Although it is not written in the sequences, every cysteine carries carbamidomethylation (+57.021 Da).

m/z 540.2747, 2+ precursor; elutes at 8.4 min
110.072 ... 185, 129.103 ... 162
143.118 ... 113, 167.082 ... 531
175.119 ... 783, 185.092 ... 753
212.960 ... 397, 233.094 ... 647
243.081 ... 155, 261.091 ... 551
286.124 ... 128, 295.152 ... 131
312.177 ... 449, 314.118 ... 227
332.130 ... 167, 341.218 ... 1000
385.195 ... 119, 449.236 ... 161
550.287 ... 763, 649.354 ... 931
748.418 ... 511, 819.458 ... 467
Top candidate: EMAVVTHHR (prob. 99%)
Modifications: none
Chemical formula: C45H74N16O13S
Precursor error: +0.6 ppm
Matched intensity: 66%
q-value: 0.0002
What each peak is: 110.072 imm H, 175.119 y1, 233.094 a2, 243.081 b2-H2O, 261.091 b2, 295.152 y2-NH3, 312.177 y2, 314.118 b3-H2O, 332.130 b3, 449.236 y3, 550.287 y4, 649.354 y5, 748.418 y6, 819.458 y7

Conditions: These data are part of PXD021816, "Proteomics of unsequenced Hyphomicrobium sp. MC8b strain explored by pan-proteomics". The analysed material came from Hyphomicrobium sp. MC8b. Sample conditions: strain: MC8b; material: cells; medium: mineral minimal medium; time: exponential phase; genome: PRJEB40967. The digest was prepared with trypsin. MS/MS acquired on Q Exactive HF.